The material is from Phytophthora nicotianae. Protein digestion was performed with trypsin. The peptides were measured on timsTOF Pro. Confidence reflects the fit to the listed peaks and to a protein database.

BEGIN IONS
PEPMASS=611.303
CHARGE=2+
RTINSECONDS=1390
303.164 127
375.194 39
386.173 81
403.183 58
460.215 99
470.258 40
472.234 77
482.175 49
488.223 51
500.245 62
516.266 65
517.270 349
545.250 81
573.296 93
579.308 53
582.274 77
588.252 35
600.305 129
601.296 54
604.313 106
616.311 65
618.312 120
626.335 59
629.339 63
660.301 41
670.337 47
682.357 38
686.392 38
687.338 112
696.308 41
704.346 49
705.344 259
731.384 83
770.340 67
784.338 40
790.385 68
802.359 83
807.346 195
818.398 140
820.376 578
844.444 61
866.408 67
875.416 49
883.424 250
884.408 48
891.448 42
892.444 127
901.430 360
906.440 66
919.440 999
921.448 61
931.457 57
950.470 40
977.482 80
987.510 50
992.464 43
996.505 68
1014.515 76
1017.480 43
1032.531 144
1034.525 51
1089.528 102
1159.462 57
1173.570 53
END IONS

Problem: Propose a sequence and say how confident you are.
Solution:
1) TSSQITSDVIGN (very high)

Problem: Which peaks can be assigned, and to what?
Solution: 919.440 (b9), 820.376 (b8), 901.430 (b9-H2O), 517.270 (b5), 705.344 (b7), 1032.531 (b10), 600.305 (b6-H2O), 303.164 (y3), 618.312 (b6), 687.338 (b7-H2O), 1089.528 (b11), 802.359 (b8-H2O), 386.173 (b4-H2O), 1014.515 (b10-H2O), 500.245 (b5-NH3), 403.183 (int TSDV), 891.448 (a9)

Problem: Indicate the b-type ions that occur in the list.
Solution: b5, b6, b7, b8, b9, b10 and b11.

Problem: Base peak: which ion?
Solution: You are looking at b9 at m/z 919.440, which corresponds to the first 9 residues (TSSQITSDV), charge 1+.

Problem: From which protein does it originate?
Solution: Secreted protein (L917_01272, W2M053), residues 322 to 333 (not unique: other genes encoding it, 4).

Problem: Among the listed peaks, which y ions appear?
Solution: y3.